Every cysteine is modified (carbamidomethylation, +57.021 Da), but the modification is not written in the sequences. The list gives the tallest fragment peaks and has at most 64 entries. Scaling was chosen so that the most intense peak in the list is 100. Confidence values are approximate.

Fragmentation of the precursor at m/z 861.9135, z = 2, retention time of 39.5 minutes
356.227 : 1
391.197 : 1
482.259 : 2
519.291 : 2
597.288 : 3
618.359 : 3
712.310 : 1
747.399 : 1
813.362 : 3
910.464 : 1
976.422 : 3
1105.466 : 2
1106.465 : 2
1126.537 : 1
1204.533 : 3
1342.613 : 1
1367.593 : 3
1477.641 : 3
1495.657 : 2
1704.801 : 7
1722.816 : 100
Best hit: KVQYVEYTDDTFSK (confident)
Modified residues: none
Chemical formula: C78H115N17O27
Theoretical neutral mass: 1721.8148 Da
Matched intensity: 95%
Cleavages seen: 10 of 13
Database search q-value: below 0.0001
Precursor neutral mass: 1721.812 Da
Residues the ladder does not order: K1-V2, F12-K14
What each peak is:
  1722.816 precursor
  618.359 b5
  1204.533 y10
  813.362 y7
  597.288 y5
  1477.641 y12-H2O
  976.422 y8
  1367.593 y11
  1106.465 y9 M+1
  1105.466 y9
  519.291 b4
  482.259 y4
  1495.657 y12
  910.464 b7
  391.197 int VQY
  356.227 b3
  1126.537 b9
  747.399 b6
  1342.613 b11
  712.310 y6

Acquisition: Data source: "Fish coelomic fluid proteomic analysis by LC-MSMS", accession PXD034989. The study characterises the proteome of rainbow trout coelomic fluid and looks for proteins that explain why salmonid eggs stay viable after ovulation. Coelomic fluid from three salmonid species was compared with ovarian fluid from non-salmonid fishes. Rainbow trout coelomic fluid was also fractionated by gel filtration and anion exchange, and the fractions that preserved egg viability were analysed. The digestion used trypsin. Spectra from timsTOF Pro.